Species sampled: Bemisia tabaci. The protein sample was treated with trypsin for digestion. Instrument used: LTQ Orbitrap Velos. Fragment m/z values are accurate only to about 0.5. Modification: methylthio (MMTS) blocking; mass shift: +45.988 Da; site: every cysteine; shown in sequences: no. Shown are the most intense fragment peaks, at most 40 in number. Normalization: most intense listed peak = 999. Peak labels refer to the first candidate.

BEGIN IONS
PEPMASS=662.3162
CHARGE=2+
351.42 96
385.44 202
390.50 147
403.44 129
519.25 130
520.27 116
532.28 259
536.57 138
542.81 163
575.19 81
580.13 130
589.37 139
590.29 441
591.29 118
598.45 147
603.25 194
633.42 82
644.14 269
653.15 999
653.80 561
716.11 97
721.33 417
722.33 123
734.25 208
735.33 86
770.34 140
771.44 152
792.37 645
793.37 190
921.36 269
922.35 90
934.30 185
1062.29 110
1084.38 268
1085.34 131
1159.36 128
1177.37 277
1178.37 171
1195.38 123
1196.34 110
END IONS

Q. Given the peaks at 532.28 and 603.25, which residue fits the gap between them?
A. That is a gap of 70.97, so it matches alanine (A) (residue mass 71.04).

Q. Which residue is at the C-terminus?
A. Lysine, K.

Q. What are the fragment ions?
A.
y4+: 519.25
b4+: 532.28
y9++: 542.81
b10++: 589.37
y5+: 590.29
y5+ M+1: 591.29
b5+: 603.25
p-H2O++: 653.15
y6+: 721.33
y6+ M+1: 722.33
b6+: 734.25
b6+ M+1: 735.33
y7+: 792.37
y7+ M+1: 793.37
y8+: 921.36
y8+ M+1: 922.35
b8+: 934.30
y9+: 1084.38
y9+ M+1: 1085.34
b10+: 1177.37
b10+ M+1: 1178.37

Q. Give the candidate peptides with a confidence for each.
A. (-17.03)-QKYEAMAEKDK [99%]

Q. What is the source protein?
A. HMG box domain-containing protein (BEMITA_LOCUS14075, A0A9P0ALQ2), residues 297 to 307.

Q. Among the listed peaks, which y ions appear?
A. y4, y5, y6, y7, y8 and y9.